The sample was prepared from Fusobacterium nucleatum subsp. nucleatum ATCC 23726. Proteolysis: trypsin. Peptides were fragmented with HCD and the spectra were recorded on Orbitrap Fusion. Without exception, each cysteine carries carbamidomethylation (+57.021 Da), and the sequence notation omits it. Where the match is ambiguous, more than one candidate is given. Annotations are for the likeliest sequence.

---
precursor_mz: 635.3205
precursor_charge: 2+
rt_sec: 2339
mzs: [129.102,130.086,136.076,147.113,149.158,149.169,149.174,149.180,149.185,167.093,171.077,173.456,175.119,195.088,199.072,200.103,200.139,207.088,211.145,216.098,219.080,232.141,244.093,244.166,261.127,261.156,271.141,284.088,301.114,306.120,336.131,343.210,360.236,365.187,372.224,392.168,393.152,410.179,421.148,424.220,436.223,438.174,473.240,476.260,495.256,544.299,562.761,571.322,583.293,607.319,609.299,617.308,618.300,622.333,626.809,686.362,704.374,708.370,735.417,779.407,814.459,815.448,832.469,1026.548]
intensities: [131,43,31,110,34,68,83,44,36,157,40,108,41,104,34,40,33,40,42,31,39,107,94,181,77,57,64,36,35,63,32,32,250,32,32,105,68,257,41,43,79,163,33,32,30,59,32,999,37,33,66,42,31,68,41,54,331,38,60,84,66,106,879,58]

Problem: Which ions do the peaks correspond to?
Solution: y1-H2O 129.102; y1-NH3 130.086; y1 147.113; a2 216.098; b2 244.093; b3-NH3 284.088; b3 301.114; y3-NH3 343.210; y3 360.236; a4 410.179; b4-NH3 421.148; b4 438.174; int. PLFD 473.240; y8-H2O++ 476.260; y5 622.333; prec-NH3++ 626.809; int. PLFDGR 686.362; y6 735.417; y7-H2O 814.459; y7-NH3 815.448; y7 832.469; y9 1026.548

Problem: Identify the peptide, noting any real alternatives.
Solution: {"NEGHPLFDGRK": "firm, 99%"}

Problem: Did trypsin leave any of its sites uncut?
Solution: Yes; the enzyme missed 1, after R10.